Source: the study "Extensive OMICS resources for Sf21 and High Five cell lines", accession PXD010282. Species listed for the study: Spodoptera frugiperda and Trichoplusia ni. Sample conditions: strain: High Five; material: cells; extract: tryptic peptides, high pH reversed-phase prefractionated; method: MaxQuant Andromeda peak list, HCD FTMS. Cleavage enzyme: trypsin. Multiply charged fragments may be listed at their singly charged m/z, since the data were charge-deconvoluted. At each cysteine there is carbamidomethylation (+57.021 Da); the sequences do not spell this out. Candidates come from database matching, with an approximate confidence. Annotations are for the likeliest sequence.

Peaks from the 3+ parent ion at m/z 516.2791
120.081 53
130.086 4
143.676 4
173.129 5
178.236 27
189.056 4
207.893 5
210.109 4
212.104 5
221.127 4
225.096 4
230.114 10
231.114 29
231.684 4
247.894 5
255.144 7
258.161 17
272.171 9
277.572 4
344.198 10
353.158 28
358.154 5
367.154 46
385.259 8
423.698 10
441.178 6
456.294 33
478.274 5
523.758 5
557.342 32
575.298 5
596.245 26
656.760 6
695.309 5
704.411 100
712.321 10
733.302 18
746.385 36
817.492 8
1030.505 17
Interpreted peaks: [(120.081, "immonium F"), (212.104, "b3-H2O"), (230.114, "b3"), (255.144, "y2-NH3"), (272.171, "y2"), (344.198, "y6-NH3++"), (385.259, "y3"), (456.294, "y4"), (557.342, "y5"), (704.411, "y6"), (712.321, "b8-H2O"), (817.492, "y7")]
Putative peptide: GATVTDNAIFTALPR
Assignment confidence: high
Not ruled out: -
PTMs: none | Chemical formula: C68H111N19O22 | Backbone bonds with an ion: 7 of 14 | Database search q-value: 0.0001 | Order not fixed by the main ion series: G1-T3, V4-A8, P14-R15